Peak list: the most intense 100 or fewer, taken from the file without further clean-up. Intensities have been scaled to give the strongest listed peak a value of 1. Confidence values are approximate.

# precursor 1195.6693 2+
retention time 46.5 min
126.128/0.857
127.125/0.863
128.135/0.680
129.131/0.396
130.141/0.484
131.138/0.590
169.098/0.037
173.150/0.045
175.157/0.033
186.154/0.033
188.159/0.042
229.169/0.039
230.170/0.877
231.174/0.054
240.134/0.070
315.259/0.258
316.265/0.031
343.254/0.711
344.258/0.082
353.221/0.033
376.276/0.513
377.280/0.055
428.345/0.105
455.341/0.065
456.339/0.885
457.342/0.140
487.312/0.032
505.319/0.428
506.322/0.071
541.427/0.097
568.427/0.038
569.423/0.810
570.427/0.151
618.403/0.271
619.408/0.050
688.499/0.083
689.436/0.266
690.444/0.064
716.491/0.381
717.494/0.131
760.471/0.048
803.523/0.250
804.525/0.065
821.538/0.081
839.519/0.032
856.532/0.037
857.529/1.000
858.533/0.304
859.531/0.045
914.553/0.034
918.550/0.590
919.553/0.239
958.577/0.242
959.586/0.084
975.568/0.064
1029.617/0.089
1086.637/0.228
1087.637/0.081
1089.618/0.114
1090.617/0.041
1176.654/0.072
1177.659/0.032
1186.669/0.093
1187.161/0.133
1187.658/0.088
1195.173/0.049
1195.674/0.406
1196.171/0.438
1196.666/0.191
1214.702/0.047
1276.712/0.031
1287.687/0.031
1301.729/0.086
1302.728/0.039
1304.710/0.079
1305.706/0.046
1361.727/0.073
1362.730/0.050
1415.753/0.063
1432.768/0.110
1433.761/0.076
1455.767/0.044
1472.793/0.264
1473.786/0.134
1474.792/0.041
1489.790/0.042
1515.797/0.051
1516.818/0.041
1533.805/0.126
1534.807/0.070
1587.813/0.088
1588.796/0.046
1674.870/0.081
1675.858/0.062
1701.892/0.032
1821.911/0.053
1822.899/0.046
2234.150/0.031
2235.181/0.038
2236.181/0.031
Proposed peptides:
  (+229.16)-LLLFSDGNSQGATPAAIEK(+229.16) (99%)
PTMs: a TMT 6/10/11-plex tag on the N-terminus and a TMT 6/10/11-plex tag on K19; Elemental formula: C101[13C]8H178N24[15N]2O33; Monoisotopic mass: 2389.3259 Da; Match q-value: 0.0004; Organism: Homo sapiens
What each peak is:
126.128 tag reporter
127.125 tag reporter
128.135 tag reporter
129.131 tag reporter
130.141 tag reporter
131.138 tag reporter
169.098 internal PA
230.170 cleaved tag
231.174 cleaved tag 13C
240.134 internal PAA
315.259 a1
316.265 a1 13C
343.254 b1
344.258 b1 13C
353.221 internal PAAI
376.276 y1
377.280 y1 13C
428.345 a2
456.339 b2
457.342 b2 13C
487.312 y2-H2O
505.319 y2
506.322 y2 13C
541.427 a3
569.423 b3
570.427 b3 13C
618.403 y3
619.408 y3 13C
688.499 a4
689.436 y4
690.444 y4 13C
716.491 b4
717.494 b4 13C
760.471 y5
803.523 b5
804.525 b5 13C
839.519 y6-H2O
857.529 y6
858.533 y6 13C
859.531 y6 13C2
918.550 b6
919.553 b6 13C
958.577 y7
959.586 y7 13C
975.568 b7
1029.617 y8
1086.637 y9
1087.637 y9 13C
1089.618 b8
1090.617 b8 13C
1176.654 b9
1177.659 b9 13C
1186.669 parent-H2O(2+)
1187.161 parent-H2O(2+) 13C
1187.658 parent-H2O(2+) 13C2
1195.674 parent(2+)
1196.171 parent(2+) 13C
1196.666 parent(2+) 13C2
1214.702 y10
1276.712 a10
1287.687 b10-NH3
1301.729 y11
1302.728 y11 13C
1304.710 b10
1305.706 b10 13C
1361.727 b11
1362.730 b11 13C
1415.753 y12
1432.768 b12
1433.761 b12 13C
1455.767 y13-NH3
1472.793 y13
1473.786 y13 13C
1474.792 y13 13C2
1515.797 b13-H2O
1533.805 b13
1534.807 b13 13C
1587.813 y14
1674.870 y15
1701.892 b15
1821.911 y16
1822.899 y16 13C

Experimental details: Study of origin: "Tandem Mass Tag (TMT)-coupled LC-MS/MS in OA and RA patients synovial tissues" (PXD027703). Sample from Homo sapiens. Sample details: run type: fraction series; material: synovial tissue; mixed groups: rheumatoid arthritis pools and osteoarthritis pools; extract: high pH reversed-phase peptide fraction. The proteins were cleaved with trypsin. Instrument and fragmentation method: Q Exactive, HCD.